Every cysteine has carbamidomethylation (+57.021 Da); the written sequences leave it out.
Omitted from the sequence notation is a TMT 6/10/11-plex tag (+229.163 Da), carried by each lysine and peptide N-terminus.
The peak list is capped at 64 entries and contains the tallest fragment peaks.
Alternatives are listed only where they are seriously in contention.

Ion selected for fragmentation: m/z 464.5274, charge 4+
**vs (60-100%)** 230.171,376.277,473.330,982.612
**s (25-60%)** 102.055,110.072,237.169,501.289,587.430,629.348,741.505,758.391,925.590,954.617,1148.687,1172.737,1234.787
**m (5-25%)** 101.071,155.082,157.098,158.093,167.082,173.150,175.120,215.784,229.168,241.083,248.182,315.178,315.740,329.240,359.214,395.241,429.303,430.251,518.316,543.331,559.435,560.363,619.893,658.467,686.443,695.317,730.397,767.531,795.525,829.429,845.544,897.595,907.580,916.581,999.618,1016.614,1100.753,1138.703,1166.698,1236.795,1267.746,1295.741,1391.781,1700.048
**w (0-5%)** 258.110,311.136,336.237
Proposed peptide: KPGPSGPSESPK [0.99]
Elemental formula: C74[13C]12H142N17[15N]3O24; Calculated mass: 1854.0819 Da; Mass error: -0.8 ppm; Matched intensity: 53%; Protein's organism: Homo sapiens; Observed mass: 1854.080 Da
Ion assignments:
* 102.055 = immonium E
* 230.171 = tag ion
* 237.169 = y2++
* 376.277 = y1
* 473.330 = y2
* 543.331 = y3-NH3
* 559.435 = a1
* 560.363 = y3
* 587.430 = b1
* 741.505 = b3
* 897.595 = a5
* 907.580 = b5-H2O
* 925.590 = b5
* 954.617 = a6
* 982.612 = b6
* 1138.703 = a8
* 1148.687 = b8-H2O
* 1166.698 = b8
* 1267.746 = a9
* 1295.741 = b9

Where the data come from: The sample was sourced from Homo sapiens. Recorded for this sample: strain: iPSC line with NKX2-1 GFP and SFTPC tdTomato reporters; material: iPSC-derived alveolar epithelial type 2 cells; genotype: doxycycline-inducible KRAS G12D in AAVS1; extract: whole proteome; tmt mix: doxycycline vs vehicle. The digest was prepared with trypsin. MS instrument: Q Exactive HF-X. These are deconvoluted peaks, so an ion of higher charge, the precursor included, can appear at its 1+ m/z.